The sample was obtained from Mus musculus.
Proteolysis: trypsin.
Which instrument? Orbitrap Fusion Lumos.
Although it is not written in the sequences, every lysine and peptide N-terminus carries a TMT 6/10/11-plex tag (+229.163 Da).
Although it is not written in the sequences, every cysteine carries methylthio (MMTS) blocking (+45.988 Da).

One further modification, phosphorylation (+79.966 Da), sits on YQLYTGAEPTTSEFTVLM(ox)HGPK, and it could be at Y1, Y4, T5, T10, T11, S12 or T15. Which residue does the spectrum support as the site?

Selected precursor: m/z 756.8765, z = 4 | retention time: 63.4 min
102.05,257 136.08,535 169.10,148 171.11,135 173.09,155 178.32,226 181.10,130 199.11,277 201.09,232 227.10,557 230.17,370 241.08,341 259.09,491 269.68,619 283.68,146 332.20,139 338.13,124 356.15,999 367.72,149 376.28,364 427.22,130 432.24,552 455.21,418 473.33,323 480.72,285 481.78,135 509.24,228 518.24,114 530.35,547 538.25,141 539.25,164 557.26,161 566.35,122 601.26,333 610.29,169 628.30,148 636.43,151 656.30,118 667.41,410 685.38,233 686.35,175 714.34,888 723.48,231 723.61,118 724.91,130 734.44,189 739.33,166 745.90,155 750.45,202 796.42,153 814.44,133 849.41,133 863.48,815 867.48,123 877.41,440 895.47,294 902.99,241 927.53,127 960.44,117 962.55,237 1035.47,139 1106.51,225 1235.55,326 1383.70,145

Judged by b2 at 601.26 and b3 at 714.34, the fit is to Y1 and not to Y4. Checked against b2 at 601.26, b3 at 714.34 and b4 at 877.41: Y1 fits, no fit for T5. The site that agrees with b2 at 601.26, b3 at 714.34 and b4 at 877.41 is Y1 and not T10. The peptide is Y(ph)QLYTGAEPTTSEFTVLM(ox)HGPK; the site is Y1.

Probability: 99%
Peaks accounted for: {"102.05": "immonium E", "136.08": "immonium Y", "230.17": "tag ion", "376.28": "y1", "473.33": "y2", "530.35": "y3", "601.26": "b2", "667.41": "y4", "686.35": "a3", "714.34": "b3", "745.90": "y11++", "750.45": "y5-CH4SO", "796.42": "y12++", "814.44": "y5", "849.41": "a4", "877.41": "b4", "895.47": "y14++", "927.53": "y6", "960.44": "b5-H2O", "1035.47": "b6", "1106.51": "b7", "1235.55": "b8"}